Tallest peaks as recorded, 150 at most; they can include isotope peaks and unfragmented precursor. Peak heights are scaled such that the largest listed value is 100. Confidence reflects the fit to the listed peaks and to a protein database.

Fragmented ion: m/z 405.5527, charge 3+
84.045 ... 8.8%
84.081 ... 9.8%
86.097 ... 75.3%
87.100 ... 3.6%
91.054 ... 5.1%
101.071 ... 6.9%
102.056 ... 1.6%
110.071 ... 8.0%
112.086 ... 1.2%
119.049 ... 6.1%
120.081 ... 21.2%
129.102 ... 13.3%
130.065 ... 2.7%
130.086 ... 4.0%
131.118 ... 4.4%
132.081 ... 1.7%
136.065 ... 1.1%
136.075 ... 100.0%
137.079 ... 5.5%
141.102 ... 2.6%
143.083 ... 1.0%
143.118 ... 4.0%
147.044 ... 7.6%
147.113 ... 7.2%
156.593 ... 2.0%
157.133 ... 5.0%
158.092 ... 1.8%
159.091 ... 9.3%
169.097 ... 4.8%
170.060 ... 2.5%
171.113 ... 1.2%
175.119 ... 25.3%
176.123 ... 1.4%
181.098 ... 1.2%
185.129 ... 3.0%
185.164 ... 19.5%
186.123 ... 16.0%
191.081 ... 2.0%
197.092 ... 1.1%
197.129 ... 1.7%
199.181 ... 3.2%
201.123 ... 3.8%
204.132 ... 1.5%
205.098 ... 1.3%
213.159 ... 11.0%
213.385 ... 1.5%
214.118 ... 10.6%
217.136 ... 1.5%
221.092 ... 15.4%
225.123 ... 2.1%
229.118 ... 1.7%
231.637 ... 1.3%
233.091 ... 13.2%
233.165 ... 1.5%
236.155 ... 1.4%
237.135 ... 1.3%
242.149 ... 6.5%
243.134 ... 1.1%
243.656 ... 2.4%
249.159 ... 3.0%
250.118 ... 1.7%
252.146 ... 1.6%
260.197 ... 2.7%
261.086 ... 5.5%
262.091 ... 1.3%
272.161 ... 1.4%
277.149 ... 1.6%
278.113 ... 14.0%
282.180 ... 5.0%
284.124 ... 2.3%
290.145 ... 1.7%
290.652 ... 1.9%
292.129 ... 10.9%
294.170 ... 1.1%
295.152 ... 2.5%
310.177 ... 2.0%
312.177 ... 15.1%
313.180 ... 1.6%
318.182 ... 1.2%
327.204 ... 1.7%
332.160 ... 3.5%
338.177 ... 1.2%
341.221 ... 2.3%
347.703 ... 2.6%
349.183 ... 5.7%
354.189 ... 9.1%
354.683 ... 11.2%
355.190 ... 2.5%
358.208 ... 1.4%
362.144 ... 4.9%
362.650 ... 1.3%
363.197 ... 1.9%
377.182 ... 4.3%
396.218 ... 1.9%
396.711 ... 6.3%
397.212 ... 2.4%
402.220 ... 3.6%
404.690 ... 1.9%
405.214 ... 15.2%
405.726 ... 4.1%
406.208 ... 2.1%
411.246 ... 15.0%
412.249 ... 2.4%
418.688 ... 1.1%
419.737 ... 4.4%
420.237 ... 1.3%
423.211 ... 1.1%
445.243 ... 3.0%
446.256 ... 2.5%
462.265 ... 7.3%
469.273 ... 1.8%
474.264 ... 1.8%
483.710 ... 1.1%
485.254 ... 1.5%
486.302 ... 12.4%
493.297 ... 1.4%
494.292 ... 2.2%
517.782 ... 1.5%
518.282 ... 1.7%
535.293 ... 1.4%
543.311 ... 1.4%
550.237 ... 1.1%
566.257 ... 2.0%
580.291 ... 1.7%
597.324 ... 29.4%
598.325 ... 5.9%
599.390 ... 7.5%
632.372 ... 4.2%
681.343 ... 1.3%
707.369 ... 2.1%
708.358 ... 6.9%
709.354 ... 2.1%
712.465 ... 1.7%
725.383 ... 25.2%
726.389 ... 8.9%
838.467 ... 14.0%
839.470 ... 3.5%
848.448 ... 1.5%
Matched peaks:
y1 +R 175.119
y2 +H 312.177
y2²⁺ 156.593
y3 +V 411.246
y4 +W 597.324
y5 +Q 725.383
y5²⁺ 363.197
y6 +I 838.467
y6²⁺ 419.737
y7²⁺ +V 469.273
b2 +YN 278.113
b3 +V 377.182
y1-NH3 158.092
y2-NH3 295.152
y4-NH3²⁺ 290.652
y5-NH3 708.358
y5-NH3²⁺ 354.683
y8-NH3²⁺ 517.782
b2-NH3 261.086
a2 250.118
a3 349.183
int VI-CO 185.164
int NV-CO 186.123
int VI 213.159
int NV 214.118
int VH 237.135
int IQ 242.149
int NVI 327.204
int VIQ 341.221
int WVH 423.211
Q-NH3 immonium 84.045
L/I immonium 86.097
Q immonium 101.071
H immonium 110.071
R-NH3 immonium 112.086
Y immonium 136.075
W immonium 159.091
L/I immonium 13C 87.100
Y immonium 13C 137.079
y1 13C 176.123
b2-NH3 13C 262.091
y2 13C 313.180
y3 13C 412.249
y6²⁺ 13C 420.237
y8-NH3²⁺ 13C 518.282
y4 13C 598.325
y5 13C 726.389
y6 13C 839.470
ID: YNVIQWVHR
ID confidence: high, 99%
Monoisotopic mass: 1213.6356 Da
Matched intensity: 61%
Cleavages seen: 7 of 8
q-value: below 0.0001

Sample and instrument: This one is from Maribacter sp. MAR_2009_72. Sample details: strain: MAR_2009_72 (DSM 29384); material: cells; medium: HaHa_100V with 0.3 g/L casamino acids; treatment: galactose; dose: 2 g/L; time: harvest at OD600 0.25. Protein digestion was performed with trypsin. MS2 spectra: HCD, acquired on Q Exactive HF.